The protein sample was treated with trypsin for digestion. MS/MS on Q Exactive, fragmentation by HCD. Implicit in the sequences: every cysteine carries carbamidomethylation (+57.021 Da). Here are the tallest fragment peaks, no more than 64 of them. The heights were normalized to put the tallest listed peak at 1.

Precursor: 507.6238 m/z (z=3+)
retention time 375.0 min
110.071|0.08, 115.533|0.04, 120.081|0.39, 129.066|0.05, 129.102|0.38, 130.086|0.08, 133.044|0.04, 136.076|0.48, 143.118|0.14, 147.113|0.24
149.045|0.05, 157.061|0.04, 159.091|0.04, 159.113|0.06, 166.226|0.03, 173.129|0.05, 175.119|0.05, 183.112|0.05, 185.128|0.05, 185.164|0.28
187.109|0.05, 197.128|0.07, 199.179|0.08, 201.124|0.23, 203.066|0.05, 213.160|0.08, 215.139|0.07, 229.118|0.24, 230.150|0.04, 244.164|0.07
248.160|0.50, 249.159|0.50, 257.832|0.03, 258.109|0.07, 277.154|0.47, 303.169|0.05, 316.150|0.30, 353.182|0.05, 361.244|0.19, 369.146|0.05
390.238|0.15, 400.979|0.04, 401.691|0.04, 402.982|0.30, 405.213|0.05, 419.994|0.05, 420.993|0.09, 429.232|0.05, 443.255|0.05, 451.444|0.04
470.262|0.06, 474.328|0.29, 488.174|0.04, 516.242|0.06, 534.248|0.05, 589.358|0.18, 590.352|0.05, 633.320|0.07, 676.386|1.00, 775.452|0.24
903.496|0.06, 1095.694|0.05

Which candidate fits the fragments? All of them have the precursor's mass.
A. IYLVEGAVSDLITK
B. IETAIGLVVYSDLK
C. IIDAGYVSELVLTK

A, which is IYLVEGAVSDLITK. Matching b and y ions: 9 for A, 1 for B and 5 for C.

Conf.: 99%
Assignments:
- 129.07: int(GA)
- 129.10: y1-H2O+
- 130.09: y1-NH3+
- 136.08: imm. Y
- 147.11: y1+
- 159.11: int(VS-CO)
- 185.16: int(LV-CO)
- 187.11: int(VS)
- 197.13: int(IT-H2O)
- 201.12: int(VE-CO)
- 203.07: int(SD)
- 213.16: int(LV)
- 215.14: int(IT)
- 229.12: int(VE)
- 230.15: y2-H2O+
- 248.16: y2+
- 249.16: a2+
- 258.11: int(EGA)
- 277.15: b2+
- 316.15: int(SDL)
- 361.24: y3+
- 390.24: b3+
- 429.23: int(SDLI)
- 443.26: y9-H2O++
- 474.33: y4+
- 589.36: y5+
- 676.39: y6+
- 775.45: y7+